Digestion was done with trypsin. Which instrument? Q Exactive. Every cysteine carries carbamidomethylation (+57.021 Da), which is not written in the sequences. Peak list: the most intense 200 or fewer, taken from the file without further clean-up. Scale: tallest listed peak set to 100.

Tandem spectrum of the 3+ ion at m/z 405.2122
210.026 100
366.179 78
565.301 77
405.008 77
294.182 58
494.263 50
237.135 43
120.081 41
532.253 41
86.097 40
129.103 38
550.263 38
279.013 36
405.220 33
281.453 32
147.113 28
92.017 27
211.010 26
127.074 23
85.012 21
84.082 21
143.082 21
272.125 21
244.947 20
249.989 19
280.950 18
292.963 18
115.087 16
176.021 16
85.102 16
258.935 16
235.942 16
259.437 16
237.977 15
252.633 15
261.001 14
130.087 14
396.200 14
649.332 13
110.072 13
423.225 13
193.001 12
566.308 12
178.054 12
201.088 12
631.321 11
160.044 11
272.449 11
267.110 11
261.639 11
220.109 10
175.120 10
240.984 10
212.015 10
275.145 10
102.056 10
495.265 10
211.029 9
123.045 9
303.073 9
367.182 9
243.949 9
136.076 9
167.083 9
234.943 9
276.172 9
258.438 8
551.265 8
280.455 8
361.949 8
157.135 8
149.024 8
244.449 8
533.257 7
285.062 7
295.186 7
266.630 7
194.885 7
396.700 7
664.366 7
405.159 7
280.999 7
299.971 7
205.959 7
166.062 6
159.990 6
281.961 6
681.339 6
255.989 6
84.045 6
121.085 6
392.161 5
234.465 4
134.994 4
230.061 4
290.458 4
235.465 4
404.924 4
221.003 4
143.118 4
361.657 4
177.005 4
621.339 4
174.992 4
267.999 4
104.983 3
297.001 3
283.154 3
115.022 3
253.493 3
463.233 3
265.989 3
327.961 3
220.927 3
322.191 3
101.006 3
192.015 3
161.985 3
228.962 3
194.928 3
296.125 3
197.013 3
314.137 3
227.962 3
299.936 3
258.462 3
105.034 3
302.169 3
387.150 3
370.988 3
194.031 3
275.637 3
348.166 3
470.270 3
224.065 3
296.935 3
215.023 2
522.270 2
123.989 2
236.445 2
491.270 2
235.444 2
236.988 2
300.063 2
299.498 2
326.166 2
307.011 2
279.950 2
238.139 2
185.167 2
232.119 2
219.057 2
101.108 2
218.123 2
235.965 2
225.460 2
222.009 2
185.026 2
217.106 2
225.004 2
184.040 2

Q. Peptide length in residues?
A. 11 residues in total.

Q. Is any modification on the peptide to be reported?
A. No modifications to list.

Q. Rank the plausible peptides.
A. VHEPSVAAEFK, 0.99

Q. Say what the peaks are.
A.
imm. E-H2O 84.045
imm. K-NH3 84.082
imm. K 101.108
imm. E 102.056
imm. H 110.072
imm. F 120.081
imm. F M+1 121.085
y1-H2O 129.103
y1-NH3 130.087
y1 147.113
b4^2+ 232.119
b2 237.135
b2 M+1 238.139
b5-H2O^2+ 266.630
AAE internal 272.125
b5^2+ 275.637
y2-H2O 276.172
y5^2+ 283.154
y2 294.182
y2 M+1 295.186
EPS-H2O internal 296.125
EPS internal 314.137
b3-H2O 348.166
b3 366.179
b3 M+1 367.182
y3 423.225
b4 463.233
y4 494.263
y4 M+1 495.265
a5 522.270
b5-H2O 532.253
b5-H2O M+1 533.257
b5 550.263
b5 M+1 551.265
y5 565.301
y5 M+1 566.308
a6 621.339
b6-H2O 631.321
b6 649.332
y6 664.366